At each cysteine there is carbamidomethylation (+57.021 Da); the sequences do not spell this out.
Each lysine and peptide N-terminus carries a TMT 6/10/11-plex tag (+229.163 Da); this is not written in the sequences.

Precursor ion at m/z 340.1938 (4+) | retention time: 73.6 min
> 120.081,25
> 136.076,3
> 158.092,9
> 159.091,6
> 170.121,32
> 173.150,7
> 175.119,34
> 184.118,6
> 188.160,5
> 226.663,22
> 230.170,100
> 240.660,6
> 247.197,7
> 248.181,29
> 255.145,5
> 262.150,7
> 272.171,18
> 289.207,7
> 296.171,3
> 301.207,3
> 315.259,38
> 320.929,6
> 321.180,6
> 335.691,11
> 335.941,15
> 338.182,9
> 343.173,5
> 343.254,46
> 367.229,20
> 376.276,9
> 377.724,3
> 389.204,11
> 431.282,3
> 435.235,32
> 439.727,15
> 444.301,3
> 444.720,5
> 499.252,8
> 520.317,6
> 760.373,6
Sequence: LHTGERPYR
Confidence in the match: tentative
Alternatives: IHTGERPYR (tentative)
Observed mass: 1356.746 Da
Fragment assignments for the first candidate:
> 120.081,25 = unassigned
> 136.076,3 = immonium Y
> 158.092,9 = y1-NH3
> 159.091,6 = unassigned
> 170.121,32 = unassigned
> 173.150,7 = unassigned
> 175.119,34 = y1
> 184.118,6 = unassigned
> 188.160,5 = unassigned
> 226.663,22 = unassigned
> 230.170,100 = intact tag
> 240.660,6 = b2 2+
> 247.197,7 = unassigned
> 248.181,29 = unassigned
> 255.145,5 = unassigned
> 262.150,7 = unassigned
> 272.171,18 = unassigned
> 289.207,7 = unassigned
> 296.171,3 = y4 2+
> 301.207,3 = unassigned
> 315.259,38 = a1
> 320.929,6 = unassigned
> 321.180,6 = unassigned
> 335.691,11 = precursor-H2O 4+
> 335.941,15 = precursor-H2O 4+ iso1
> 338.182,9 = y2
> 343.173,5 = int(GER)
> 343.254,46 = b1
> 367.229,20 = unassigned
> 376.276,9 = unassigned
> 377.724,3 = unassigned
> 389.204,11 = y6 2+
> 431.282,3 = unassigned
> 435.235,32 = y3
> 439.727,15 = y7 2+
> 444.301,3 = unassigned
> 444.720,5 = unassigned
> 499.252,8 = y8-H2O 2+
> 520.317,6 = unassigned
> 760.373,6 = y6-NH3

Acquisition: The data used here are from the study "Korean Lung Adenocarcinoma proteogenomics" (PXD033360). The sample was obtained from Homo sapiens. Protease used: trypsin. The measurements used Q Exactive as the mass spectrometer and HCD for fragmentation.